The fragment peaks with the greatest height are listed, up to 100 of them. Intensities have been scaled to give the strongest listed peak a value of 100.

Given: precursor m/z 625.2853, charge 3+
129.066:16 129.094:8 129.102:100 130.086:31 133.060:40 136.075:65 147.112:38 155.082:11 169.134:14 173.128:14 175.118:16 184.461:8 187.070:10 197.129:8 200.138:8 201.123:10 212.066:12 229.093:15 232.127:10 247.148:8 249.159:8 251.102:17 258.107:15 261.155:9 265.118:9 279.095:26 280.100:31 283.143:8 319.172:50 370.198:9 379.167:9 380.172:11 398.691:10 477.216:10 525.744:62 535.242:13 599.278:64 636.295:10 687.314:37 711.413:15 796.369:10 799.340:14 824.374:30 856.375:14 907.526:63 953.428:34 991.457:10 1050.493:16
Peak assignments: 175.118 [y(1)]; 319.172 [y(3)]; 535.242 [y(5)]; 636.295 [y(6)]; 856.375 [y(8)]; 953.428 [y(9)]; 477.216 [y(9)++]; 1050.493 [y(10)]; 525.744 [y(10)++]; 687.314 [b(6)]; 824.374 [b(7)]; 796.369 [a(7)]; 136.075 [imm(Y)]
Peptide matches:
1) SGEYHLHPPGYTTN(+0.98)GSR - 98%
Molecular formula: C81H116N24O28
Calculated mass: 1872.8391 Da
Precursor mass error: -2.7 ppm
Bond coverage: 8 of 16
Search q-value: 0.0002
Protein's organism: Saccharomyces cerevisiae
Precursor neutral mass: 1872.834 Da

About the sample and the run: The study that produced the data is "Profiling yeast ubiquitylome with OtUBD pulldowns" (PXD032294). Organism of origin: Saccharomyces cerevisiae. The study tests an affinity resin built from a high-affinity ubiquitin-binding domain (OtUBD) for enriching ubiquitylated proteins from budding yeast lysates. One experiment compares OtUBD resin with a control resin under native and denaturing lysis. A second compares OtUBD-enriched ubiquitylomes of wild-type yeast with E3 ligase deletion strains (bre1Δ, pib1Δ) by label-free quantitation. Sample details: material: whole cell lysate, affinity pulldown eluate; medium: YPD; time: mid-exponential phase. Proteins were subjected to digestion with trypsin. What were the spectra measured on? Q Exactive.